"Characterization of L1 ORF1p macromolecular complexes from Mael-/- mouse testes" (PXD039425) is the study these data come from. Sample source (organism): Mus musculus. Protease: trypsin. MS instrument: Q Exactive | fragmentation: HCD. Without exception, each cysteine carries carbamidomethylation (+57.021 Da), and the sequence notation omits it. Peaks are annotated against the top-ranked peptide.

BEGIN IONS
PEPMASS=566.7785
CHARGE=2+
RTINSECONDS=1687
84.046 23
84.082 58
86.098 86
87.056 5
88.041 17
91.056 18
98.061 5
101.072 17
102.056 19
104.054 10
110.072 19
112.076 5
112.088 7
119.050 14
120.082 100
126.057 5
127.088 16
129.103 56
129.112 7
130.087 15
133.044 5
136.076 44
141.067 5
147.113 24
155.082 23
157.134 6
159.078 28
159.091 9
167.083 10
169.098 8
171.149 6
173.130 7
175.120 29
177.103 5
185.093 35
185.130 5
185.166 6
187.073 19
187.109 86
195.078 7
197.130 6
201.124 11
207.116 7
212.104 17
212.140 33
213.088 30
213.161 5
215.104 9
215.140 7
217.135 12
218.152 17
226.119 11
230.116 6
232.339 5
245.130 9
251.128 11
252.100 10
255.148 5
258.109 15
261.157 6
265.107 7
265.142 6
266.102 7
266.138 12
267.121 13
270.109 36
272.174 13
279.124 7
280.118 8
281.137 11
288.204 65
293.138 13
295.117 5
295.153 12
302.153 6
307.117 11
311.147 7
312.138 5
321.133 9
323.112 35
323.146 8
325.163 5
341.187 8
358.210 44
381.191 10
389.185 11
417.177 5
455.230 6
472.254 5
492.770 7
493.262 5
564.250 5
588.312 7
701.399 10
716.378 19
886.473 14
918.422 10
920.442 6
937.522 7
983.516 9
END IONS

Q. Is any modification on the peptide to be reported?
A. Nope.

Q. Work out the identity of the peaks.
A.
84.082 → imm(K-NH3)
87.056 → imm(N)
88.041 → a1
120.082 → imm(F)
129.103 → y1-H2O
130.087 → y1-NH3
147.113 → y1
185.093 → a2
195.078 → b2-H2O
213.088 → b2
252.100 → b3-H2O
261.157 → y2
270.109 → b3
302.153 → int PGF
341.187 → y3-NH3
358.210 → y3
389.185 → a4
417.177 → b4
455.230 → y4-NH3
472.254 → y4
564.250 → b5
716.378 → y6

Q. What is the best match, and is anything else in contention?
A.
- DPGFFPNPNK | high

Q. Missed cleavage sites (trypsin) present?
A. Count: 0.